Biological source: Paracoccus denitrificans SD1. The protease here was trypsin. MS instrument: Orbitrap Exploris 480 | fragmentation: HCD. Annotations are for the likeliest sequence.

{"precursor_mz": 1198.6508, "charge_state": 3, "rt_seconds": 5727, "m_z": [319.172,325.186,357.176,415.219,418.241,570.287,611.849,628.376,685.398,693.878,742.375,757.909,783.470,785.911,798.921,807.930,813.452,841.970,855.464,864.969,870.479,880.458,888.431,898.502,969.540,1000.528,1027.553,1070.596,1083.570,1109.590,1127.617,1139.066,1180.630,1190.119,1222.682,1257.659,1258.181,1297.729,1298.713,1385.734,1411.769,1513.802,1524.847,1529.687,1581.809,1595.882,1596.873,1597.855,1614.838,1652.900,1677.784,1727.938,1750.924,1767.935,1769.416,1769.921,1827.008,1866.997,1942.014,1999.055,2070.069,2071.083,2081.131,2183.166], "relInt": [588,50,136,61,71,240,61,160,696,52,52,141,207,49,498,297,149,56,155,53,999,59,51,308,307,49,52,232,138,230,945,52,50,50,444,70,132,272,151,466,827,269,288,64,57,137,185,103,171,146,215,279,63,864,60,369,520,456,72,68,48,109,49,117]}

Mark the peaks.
{"319.17": "y3", "418.24": "y4", "628.38": "y6", "685.40": "y7", "813.45": "y8", "870.48": "y9", "969.54": "y10", "1070.60": "y11", "1127.62": "y12", "1297.73": "y14", "1411.77": "y15", "1524.85": "y16", "1595.88": "y17", "1652.90": "y18", "1767.94": "y19", "1867.00": "y20", "2081.13": "y22", "415.22": "b4", "783.47": "b7", "898.50": "b8", "1109.59": "b10", "1222.68": "b11", "611.85": "b11++", "1385.73": "b12", "1513.80": "b13", "1614.84": "b14", "807.93": "b14++", "1727.94": "b15", "1827.01": "b16", "1942.01": "b17", "1999.06": "b18", "2070.07": "b19", "2183.17": "b20", "1180.63": "y13-H2O", "1750.92": "y19-NH3", "798.92": "b14-H2O++", "855.46": "b15-H2O++", "1083.57": "b20-NH3++", "1190.12": "b22-NH3++", "325.19": "PNL internal", "357.18": "N[Deamidated]GAI internal", "1596.87": "y17 iso1", "2071.08": "b19 iso1"}

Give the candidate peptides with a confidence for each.
LSDVVLRDPNLYQTLVN[Deamidated]GAINVAGTVGQGPLVSGR
Confidence in the match: near certain
Alternative assignments: none

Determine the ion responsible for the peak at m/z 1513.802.
Ion: b13. m/z: 1513.802. Corresponds to the first 13 residues (LSDVVLRDPNLYQ), charge 1+.

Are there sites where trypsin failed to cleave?
1 altogether: after R7.